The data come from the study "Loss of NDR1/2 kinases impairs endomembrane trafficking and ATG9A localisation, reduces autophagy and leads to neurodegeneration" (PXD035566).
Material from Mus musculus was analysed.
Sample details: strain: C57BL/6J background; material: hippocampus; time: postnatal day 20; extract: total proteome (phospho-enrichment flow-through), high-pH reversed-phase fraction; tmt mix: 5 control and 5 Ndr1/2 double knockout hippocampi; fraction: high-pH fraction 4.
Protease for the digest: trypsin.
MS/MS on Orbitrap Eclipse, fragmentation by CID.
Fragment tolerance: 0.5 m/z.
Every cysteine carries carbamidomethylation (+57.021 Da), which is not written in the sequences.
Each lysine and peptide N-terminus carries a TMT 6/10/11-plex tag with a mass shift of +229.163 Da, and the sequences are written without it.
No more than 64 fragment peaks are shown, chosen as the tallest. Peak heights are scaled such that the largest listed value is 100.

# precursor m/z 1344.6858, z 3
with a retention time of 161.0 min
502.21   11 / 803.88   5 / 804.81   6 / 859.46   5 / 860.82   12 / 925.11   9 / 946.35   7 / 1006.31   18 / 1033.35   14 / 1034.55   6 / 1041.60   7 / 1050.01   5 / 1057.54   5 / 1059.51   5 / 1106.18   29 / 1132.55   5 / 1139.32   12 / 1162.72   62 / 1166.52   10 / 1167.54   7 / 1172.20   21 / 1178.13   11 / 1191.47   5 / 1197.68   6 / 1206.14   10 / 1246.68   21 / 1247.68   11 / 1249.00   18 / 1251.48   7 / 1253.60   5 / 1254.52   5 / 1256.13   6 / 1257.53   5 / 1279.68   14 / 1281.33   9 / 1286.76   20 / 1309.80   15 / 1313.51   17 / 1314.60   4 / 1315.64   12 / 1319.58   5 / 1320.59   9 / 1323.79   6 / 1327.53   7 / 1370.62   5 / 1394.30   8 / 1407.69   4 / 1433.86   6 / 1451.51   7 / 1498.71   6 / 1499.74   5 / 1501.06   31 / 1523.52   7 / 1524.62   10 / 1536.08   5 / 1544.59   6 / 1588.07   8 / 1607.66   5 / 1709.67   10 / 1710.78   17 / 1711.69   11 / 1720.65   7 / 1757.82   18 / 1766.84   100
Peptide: VHEEEIAELQAQIQYAQISVEM(ox)DVSSKPDLSA, firm, 98%
PTMs: oxidation on M22
Theoretical neutral mass: 4031.0451 Da
Precursor mass error: -2.4 ppm
Matched intensity: 22%
From protein: Neurofilament light polypeptide (Nefl, P08551)
Residues: 226-257
Observed mass: 4031.036 Da
Ions assigned:
502.21   11 (y5+) / 803.88   5 (b12++) / 804.81   6 (unknown) / 859.46   5 (y6+) / 860.82   12 (b13++) / 925.11   9 (unknown) / 946.35   7 (unknown) / 1006.31   18 (b15++) / 1033.35   14 (unknown) / 1034.55   6 (unknown) / 1041.60   7 (b16++) / 1050.01   5 (unknown) / 1057.54   5 (unknown) / 1059.51   5 (unknown) / 1106.18   29 (unknown) / 1132.55   5 (y9+) / 1139.32   12 (unknown) / 1162.72   62 (unknown) / 1166.52   10 (b8+) / 1167.54   7 (b8+ 13C) / 1172.20   21 (unknown) / 1178.13   11 (unknown) / 1191.47   5 (unknown) / 1197.68   6 (unknown) / 1206.14   10 (unknown) / 1246.68   21 (unknown) / 1247.68   11 (y10+) / 1249.00   18 (unknown) / 1251.48   7 (unknown) / 1253.60   5 (unknown) / 1254.52   5 (unknown) / 1256.13   6 (unknown) / 1257.53   5 (unknown) / 1279.68   14 (b9+) / 1281.33   9 (unknown) / 1286.76   20 (unknown) / 1309.80   15 (unknown) / 1313.51   17 (y22++) / 1314.60   4 (unknown) / 1315.64   12 (unknown) / 1319.58   5 (b21++) / 1320.59   9 (unknown) / 1323.79   6 (unknown) / 1327.53   7 (unknown) / 1370.62   5 (unknown) / 1394.30   8 (unknown) / 1407.69   4 (b10+) / 1433.86   6 (y24++) / 1451.51   7 (unknown) / 1498.71   6 (y25++) / 1499.74   5 (unknown) / 1501.06   31 (unknown) / 1523.52   7 (unknown) / 1524.62   10 (unknown) / 1536.08   5 (unknown) / 1544.59   6 (unknown) / 1588.07   8 (unknown) / 1607.66   5 (unknown) / 1709.67   10 (y14+) / 1710.78   17 (y29-NH3++ or y29-H2O++) / 1711.69   11 (unknown) / 1720.65   7 (unknown) / 1757.82   18 (unknown) / 1766.84   100 (unknown)